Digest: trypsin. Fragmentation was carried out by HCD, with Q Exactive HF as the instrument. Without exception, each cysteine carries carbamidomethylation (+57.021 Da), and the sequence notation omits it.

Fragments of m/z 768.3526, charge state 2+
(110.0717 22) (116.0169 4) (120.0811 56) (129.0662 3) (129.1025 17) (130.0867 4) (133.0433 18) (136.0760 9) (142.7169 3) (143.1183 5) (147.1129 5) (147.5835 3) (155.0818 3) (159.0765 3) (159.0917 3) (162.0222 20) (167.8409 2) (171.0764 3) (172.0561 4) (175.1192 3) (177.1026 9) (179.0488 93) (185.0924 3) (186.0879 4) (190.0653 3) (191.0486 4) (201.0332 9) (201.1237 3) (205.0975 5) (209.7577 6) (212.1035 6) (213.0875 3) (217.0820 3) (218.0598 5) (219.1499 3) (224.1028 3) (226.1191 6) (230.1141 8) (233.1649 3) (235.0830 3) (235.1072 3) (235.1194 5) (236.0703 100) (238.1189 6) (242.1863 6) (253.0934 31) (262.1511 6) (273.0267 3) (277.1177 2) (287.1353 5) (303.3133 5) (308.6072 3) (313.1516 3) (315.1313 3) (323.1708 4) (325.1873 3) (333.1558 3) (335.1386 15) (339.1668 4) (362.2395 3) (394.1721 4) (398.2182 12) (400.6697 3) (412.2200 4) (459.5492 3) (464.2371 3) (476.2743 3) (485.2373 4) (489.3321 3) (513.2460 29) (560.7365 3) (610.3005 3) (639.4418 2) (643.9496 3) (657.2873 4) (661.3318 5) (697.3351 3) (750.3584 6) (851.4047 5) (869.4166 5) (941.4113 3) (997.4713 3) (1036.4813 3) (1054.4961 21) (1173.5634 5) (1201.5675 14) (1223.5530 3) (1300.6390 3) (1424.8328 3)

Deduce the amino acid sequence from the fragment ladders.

A precursor at m/z 768.3526 with charge 2+ means a neutral mass of 1534.691 Da.

Starting from water plus a proton (19.018), the y series reads from the C-terminus:
y1 179.0488: +160.0310 = C(+57.02)
y2 236.0703: +57.0215 = G
y3 335.1386: +99.0683 = V
Beyond the last y ion, up to the whole peptide (MH+): 1200.56 = an unread stretch

b-ion series, N-terminus onward, starting at 1.007 (a proton):
b(n) 398.2182: +397.2109 = an unread stretch
b(n) 513.2460: +115.0278 = D
b(n) 610.3005: +97.0545 = P
b(n) 697.3351: +87.0346 = S
b(n) 869.4166: +172.0815 = a gap, perhaps A + T
b(n) 997.4713: +128.0547 = Q
b(n) 1054.4961: +57.0248 = G
b(n) 1201.5675: +147.0714 = F
b(n) 1300.6390: +99.0715 = V
Taking water and the last b ion from MH+ leaves 217.05 = a gap, perhaps C(+57.02) + G

That gives (397.2109 Da)DPS(172.0815 Da)QGFVGC; these steps do not settle the rest.

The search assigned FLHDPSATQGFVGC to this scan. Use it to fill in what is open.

FLH weighs 397.211, for the gap of 397.2109.
AT weighs 172.085, for the gap of 172.0815.
Its calculated mass is 1534.687 Da, and the precursor gives 1534.691.

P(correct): 99%
Explained peaks: 110.0717 -> imm H, 120.0811 -> imm F, 133.0433 -> imm C(cam), 159.0765 -> int. SA, 177.1026 -> int. GF-CO, 179.0488 -> y1, 185.0924 -> int. PS, 186.0879 -> int. QG, 205.0975 -> int. GF, 212.1035 -> int. TQ-H2O, 213.0875 -> int. DP, 218.0598 -> y2-H2O, 230.1141 -> int. TQ, 233.1649 -> a2, 236.0703 -> y2, 253.0934 -> int. HD, 287.1353 -> int. TQG, 333.1558 -> int. QGF, 335.1386 -> y3, 398.2182 -> b3, 485.2373 -> int. PSATQ, 513.2460 -> b4, 610.3005 -> b5, 697.3351 -> b6, 750.3584 -> b7-H2O, 851.4047 -> b8-H2O, 869.4166 -> b8, 997.4713 -> b9, 1036.4813 -> b10-H2O, 1054.4961 -> b10, 1173.5634 -> a11, 1201.5675 -> b11, 1300.6390 -> b12